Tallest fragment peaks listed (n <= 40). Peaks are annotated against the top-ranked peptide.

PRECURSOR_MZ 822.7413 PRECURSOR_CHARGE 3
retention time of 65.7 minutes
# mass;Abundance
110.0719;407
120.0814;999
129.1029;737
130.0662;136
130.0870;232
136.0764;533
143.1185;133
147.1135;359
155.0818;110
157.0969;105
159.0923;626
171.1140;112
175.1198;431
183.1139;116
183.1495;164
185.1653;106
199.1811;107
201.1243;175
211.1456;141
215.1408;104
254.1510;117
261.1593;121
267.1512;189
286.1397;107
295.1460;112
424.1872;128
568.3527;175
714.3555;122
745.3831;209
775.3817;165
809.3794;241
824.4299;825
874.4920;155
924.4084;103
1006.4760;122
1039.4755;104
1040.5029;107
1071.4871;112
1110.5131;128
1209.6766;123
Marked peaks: 175.1198 [y1]; 809.3794 [y6]; 924.4084 [y7]; 1071.4871 [y8]; 1209.6766 [b12]; 745.3831 [y6-CH4SO]; 120.0814 [immonium F]; 136.0764 [immonium Y]; 159.0923 [immonium W]
Candidate: KPKPDVGYPGGLWFDPFM[+15.9949]WGR (very likely)
PTMs: oxidation on M18
Molecular formula: C119H164N28O28S
Calculated monoisotopic mass: 2465.1991 Da
Precursor error: +1.2 ppm
Share of listed intensity explained: 36%
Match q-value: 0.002
Stretches of unproven order: K1-L12, P16-G20

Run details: The protein sample was treated with trypsin for digestion. These are HCD spectra.